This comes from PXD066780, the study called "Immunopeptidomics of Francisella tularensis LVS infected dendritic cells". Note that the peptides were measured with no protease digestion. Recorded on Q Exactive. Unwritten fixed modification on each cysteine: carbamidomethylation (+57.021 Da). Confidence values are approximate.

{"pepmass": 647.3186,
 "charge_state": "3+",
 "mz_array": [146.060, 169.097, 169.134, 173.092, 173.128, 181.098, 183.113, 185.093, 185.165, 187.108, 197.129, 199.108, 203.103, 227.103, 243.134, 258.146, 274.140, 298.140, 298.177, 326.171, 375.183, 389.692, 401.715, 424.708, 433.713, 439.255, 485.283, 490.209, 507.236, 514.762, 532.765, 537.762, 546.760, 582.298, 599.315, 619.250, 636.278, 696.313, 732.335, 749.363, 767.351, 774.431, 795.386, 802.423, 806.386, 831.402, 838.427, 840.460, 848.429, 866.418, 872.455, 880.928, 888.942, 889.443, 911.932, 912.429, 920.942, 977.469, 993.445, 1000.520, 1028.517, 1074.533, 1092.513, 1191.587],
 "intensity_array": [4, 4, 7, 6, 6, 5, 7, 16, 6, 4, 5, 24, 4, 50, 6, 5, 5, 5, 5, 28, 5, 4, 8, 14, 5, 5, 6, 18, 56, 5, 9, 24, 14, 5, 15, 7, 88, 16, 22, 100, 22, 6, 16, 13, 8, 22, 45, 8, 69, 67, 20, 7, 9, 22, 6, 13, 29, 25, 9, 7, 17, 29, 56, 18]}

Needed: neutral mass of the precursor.
It is 1938.934 Da, since (m/z − 1.00728) × 3 gives that value.

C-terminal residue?
Asparagine, N.

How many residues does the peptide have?
17 amino acid residues.

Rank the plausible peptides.
VGTARYM[+15.9949]APEVLESRMN - almost certain, 99%

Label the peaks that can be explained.
169.097 → internal AP
173.092 → internal TA
199.108 → internal PE-CO
227.103 → internal PE
243.134 → internal LE
258.146 → b3
298.140 → internal APE
326.171 → internal PEV
375.183 → y6++
424.708 → b8-H2O++
433.713 → b8++
439.255 → internal PEVL
485.283 → b5
490.209 → y4-NH3
507.236 → y4
537.762 → y9++
546.760 → b10++
619.250 → y5-NH3
636.278 → y5
732.335 → y6-NH3
749.363 → y6
795.386 → b7
802.423 → b8-CH4SO
806.386 → y13++
831.402 → y7-NH3
838.427 → a8
848.429 → y7
866.418 → b8
888.942 → y16-CH4SO++
911.932 → y16-H2O++
912.429 → y16-NH3++
920.942 → y16++
977.469 → y8
1028.517 → b10-CH4SO
1074.533 → y9
1092.513 → b10
1191.587 → b11